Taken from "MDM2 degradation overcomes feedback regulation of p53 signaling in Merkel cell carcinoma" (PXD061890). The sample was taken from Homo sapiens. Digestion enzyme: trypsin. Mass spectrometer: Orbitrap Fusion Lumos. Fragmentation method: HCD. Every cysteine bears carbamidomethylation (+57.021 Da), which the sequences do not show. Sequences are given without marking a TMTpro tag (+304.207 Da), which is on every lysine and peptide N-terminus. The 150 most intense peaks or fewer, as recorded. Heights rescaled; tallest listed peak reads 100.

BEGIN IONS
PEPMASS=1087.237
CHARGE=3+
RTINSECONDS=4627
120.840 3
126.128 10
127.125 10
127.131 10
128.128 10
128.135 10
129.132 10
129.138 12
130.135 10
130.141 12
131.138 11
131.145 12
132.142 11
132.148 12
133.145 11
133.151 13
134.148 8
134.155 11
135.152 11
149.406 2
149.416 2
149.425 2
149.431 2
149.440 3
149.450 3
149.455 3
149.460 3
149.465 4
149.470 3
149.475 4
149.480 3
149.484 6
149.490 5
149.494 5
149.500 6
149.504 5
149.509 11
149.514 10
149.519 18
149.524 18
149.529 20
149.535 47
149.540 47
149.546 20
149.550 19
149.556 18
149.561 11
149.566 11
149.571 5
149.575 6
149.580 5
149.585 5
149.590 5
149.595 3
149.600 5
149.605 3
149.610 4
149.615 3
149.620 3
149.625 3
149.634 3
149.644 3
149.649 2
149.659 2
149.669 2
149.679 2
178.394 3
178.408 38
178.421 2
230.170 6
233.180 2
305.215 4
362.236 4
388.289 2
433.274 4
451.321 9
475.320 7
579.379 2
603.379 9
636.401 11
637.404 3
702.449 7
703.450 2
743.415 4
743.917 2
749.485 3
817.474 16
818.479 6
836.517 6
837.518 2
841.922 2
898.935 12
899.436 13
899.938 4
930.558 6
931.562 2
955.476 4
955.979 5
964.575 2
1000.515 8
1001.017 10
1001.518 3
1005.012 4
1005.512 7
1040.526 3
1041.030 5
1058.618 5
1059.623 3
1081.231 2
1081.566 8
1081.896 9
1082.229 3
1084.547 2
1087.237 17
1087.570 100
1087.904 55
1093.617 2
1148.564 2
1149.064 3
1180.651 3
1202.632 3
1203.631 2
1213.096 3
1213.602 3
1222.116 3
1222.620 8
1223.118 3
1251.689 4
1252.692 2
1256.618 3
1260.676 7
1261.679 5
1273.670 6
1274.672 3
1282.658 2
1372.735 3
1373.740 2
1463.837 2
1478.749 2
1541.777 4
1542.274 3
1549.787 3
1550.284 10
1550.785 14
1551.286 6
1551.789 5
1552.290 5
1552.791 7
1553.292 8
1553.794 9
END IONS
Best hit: GLQVDLQSDGAAAEDIVASEQSLGQK with a sodium ion in place of a proton (+21.982 Da); the site is not settled [0.90]
Protein: DNA replication licensing factor MCM4 (MCM4, P33991)
Residues: 124-149
Observed mass: 3258.689 Da
Fragment matches: 1087.237 (precursor+++); 817.474 (b5); 133.151 (reporter ion); 131.145 (reporter ion); 130.141 (reporter ion); 129.138 (reporter ion); 132.148 (reporter ion); 636.401 (y3); 132.142 (reporter ion); 133.145 (reporter ion); 131.138 (reporter ion); 134.155 (reporter ion); 135.152 (reporter ion); 130.135 (reporter ion); 127.131 (reporter ion); 1001.017 (y17++ isotope); 129.132 (reporter ion); 126.128 (reporter ion); 128.135 (reporter ion); 127.125 (reporter ion); 128.128 (reporter ion); 451.321 (y1); 603.379 (b3); 1081.896 (precursor-NH3+++ isotope); 134.148 (reporter ion); 1081.566 (precursor-NH3+++); 1222.620 (y21++ isotope); 1000.515 (y17++); 1260.676 (b9); 475.320 (b2); 702.449 (b4); 836.517 (y5); 818.479 (b5 isotope); 930.558 (b6); 1058.618 (b7); 1261.679 (b9 isotope); 362.236 (b1); 1251.689 (y9); 305.215 (cleaved tag); 749.485 (y4); 1180.651 (y8); 637.404 (y3 isotope); 1001.518 (y17++ 2nd isotope); 1082.229 (precursor-NH3+++ 2nd isotope); 1059.623 (b7 isotope); 1222.116 (y21++); 1223.118 (y21++ 2nd isotope); 579.379 (y2); 1093.617 (y7); 931.562 (b6 isotope); 1252.692 (y9 isotope); 964.575 (y6); 1463.837 (y11); 837.518 (y5 isotope); 1081.231 (precursor-H2O+++); 703.450 (b4 isotope)